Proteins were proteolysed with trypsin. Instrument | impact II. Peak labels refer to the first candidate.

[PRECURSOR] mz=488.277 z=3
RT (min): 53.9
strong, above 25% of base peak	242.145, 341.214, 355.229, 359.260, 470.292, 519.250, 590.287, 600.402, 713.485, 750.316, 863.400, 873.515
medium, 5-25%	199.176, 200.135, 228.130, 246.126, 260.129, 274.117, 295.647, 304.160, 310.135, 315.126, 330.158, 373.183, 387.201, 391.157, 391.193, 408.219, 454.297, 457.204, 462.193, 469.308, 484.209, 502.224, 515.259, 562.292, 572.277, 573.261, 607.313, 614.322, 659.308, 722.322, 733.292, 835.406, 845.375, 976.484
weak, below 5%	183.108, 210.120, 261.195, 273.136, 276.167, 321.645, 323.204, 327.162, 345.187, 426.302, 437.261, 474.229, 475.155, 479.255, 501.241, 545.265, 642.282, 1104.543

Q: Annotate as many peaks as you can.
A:
* 359.260 = y3 +VIK
* 600.402 = y5 +IQ
* 713.485 = y6 +L
* 873.515 = y7 +C[+57.0215]
* 437.261 = y7^2+
* 276.167 = b2 +KF
* 391.193 = b3 +D
* 519.250 = b4 +Q
* 260.129 = b4^2+
* 590.287 = b5 +A
* 295.647 = b5^2+
* 750.316 = b6 +C[+57.0215]
* 863.400 = b7 +L
* 976.484 = b8 +I
* 1104.543 = b9 +Q
* 469.308 = y4-H2O
* 470.292 = y4-NH3
* 373.183 = b3-H2O
* 501.241 = b4-H2O
* 502.224 = b4-NH3
* 572.277 = b5-H2O
* 573.261 = b5-NH3
* 733.292 = b6-NH3
* 562.292 = a5
* 722.322 = a6
* 835.406 = a7
* 242.145 = int(IQ)
* 246.126 = int(C[+57.0215]L-CO)
* 274.117 = int(C[+57.0215]L)
* 315.126 = int(DQA)
* 341.214 = int(IQV)
* 355.229 = int(LIQ)
* 387.201 = int(C[+57.0215]LI)
* 391.157 = int(FDQ)
* 454.297 = int(LIQV)
* 462.193 = int(FDQA)
* 475.155 = int(DQAC[+57.0215])
* 515.259 = int(C[+57.0215]LIQ)

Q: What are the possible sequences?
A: KFDQAC[+57.0215]LIQVIK (very likely)